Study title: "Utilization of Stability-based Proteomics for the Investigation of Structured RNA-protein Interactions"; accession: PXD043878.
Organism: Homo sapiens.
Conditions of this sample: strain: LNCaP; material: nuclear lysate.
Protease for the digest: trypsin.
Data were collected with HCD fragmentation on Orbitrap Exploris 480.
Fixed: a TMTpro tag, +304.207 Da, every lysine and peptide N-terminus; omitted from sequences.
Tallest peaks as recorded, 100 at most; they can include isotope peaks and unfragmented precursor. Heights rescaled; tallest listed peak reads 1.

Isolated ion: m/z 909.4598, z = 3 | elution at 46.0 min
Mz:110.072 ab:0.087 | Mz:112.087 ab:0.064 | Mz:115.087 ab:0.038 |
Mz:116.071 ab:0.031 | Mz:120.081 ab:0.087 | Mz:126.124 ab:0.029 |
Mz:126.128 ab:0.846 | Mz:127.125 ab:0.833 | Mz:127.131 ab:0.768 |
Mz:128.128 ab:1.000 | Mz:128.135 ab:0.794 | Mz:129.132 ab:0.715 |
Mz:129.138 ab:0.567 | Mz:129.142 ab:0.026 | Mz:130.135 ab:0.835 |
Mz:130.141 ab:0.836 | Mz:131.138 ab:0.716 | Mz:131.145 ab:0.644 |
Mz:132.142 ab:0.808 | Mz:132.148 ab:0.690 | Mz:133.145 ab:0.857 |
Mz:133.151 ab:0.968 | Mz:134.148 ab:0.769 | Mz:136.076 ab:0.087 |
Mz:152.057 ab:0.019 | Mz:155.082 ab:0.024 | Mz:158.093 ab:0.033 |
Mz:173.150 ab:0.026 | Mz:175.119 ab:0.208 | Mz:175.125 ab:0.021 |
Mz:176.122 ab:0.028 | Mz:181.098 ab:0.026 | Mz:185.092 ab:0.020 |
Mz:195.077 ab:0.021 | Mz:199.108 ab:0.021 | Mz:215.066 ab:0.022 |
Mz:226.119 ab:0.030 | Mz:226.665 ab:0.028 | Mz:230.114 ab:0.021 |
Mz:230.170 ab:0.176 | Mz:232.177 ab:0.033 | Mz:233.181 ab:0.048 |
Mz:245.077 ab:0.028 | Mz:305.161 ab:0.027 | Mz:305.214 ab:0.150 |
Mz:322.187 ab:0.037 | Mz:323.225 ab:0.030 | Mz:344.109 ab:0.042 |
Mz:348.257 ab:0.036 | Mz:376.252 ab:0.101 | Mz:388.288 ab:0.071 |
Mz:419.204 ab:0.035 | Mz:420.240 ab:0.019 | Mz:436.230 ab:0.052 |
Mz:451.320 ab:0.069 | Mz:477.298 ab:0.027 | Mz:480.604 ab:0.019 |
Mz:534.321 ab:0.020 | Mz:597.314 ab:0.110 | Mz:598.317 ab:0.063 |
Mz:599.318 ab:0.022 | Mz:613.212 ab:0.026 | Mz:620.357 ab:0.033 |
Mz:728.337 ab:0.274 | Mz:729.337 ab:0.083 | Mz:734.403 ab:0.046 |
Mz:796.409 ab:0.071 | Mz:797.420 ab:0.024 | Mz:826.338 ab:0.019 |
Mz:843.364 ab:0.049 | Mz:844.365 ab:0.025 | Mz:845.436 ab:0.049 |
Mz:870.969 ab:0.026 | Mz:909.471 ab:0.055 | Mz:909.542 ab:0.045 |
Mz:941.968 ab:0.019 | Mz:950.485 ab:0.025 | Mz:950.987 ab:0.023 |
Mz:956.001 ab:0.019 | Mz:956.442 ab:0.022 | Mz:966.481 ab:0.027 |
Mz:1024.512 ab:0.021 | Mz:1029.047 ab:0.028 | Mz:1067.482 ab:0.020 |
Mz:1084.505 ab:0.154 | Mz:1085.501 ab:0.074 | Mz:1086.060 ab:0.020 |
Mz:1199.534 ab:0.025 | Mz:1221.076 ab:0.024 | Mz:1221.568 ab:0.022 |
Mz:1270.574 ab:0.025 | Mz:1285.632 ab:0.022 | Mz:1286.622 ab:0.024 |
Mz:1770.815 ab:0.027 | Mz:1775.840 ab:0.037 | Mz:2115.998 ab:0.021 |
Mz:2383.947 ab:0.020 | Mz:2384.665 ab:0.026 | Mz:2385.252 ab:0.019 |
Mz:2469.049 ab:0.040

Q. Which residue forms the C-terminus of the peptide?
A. The residue is arginine (R).

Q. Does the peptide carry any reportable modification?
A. No modification to report.

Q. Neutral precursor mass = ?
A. With 1.00728 as the proton mass, (m/z − 1.00728) × 3 = 2725.358 Da.

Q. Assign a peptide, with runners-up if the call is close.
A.
  ATGFDGGNKADQLDYENFR | 0.99

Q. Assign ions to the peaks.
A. {"112.087": "immonium R-17", "120.081": "immonium F", "126.124": "reporter ion", "126.128": "reporter ion", "127.125": "reporter ion", "127.131": "reporter ion", "128.128": "reporter ion", "128.135": "reporter ion", "129.132": "reporter ion", "129.138": "reporter ion", "129.142": "reporter ion", "130.135": "reporter ion", "130.141": "reporter ion", "131.138": "reporter ion", "131.145": "reporter ion", "132.142": "reporter ion", "132.148": "reporter ion", "133.145": "reporter ion", "133.151": "reporter ion", "134.148": "reporter ion", "136.076": "immonium Y", "158.093": "y1-17", "175.119": "y1", "176.122": "y1 M+1", "305.161": "y2-17", "305.214": "intact tag", "322.187": "y2", "348.257": "a1", "376.252": "b1", "419.204": "y3-17", "436.230": "y3", "477.298": "b2", "534.321": "b3", "728.337": "y5", "729.337": "y5 M+1", "796.409": "b5", "826.338": "y6-17", "843.364": "y6", "844.365": "y6 M+1", "956.442": "y7", "1024.512": "b8", "1067.482": "y8-17", "1084.505": "y8", "1085.501": "y8 M+1", "1199.534": "y9", "1270.574": "y10"}

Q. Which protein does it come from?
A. THO complex subunit 2 (THOC2, Q8NI27), residues 1076 to 1094.

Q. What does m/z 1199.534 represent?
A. The signal at m/z 1199.534 corresponds to y9, namely the last 9 residues (DQLDYENFR), charge 1+.

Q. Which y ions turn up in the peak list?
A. y1, y2, y3, y5, y6, y7, y8, y9 and y10.

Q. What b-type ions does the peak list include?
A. b1, b2, b3, b5 and b8.